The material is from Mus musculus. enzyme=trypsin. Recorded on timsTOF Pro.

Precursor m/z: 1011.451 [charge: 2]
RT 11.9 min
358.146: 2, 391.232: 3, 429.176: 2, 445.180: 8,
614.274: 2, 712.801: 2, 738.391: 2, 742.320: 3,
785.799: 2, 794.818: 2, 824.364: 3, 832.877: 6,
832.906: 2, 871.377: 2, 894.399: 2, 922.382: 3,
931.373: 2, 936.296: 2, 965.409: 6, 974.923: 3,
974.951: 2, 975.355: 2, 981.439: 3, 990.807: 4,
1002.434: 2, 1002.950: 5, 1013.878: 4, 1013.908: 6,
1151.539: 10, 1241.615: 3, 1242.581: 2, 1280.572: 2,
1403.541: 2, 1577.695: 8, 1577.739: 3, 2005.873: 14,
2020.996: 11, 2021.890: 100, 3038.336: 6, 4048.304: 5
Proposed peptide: [Carbamidomethyl]-WNSPAEEGLSDC[Carbamidomethyl]EVFPK
Probability: 0.75
Runners-up: something unlisted - 0.25
Interpreted peaks:
| m/z | ion |
|---|---|
| 358.15 | b2 |
| 391.23 | y3 |
| 445.18 | b3 |
| 742.32 | b6 |
| 824.36 | y15-NH3++ |
| 832.88 | y15++ |
| 894.40 | y7 |
| 981.44 | y8 |
| 1002.43 | parent-H2O++ |
| 1002.95 | parent-NH3++ |
| 1151.54 | y10 |
| 1280.57 | y11 |
| 1403.54 | b12 |
| 1577.70 | y14 |
| 2021.89 | parent |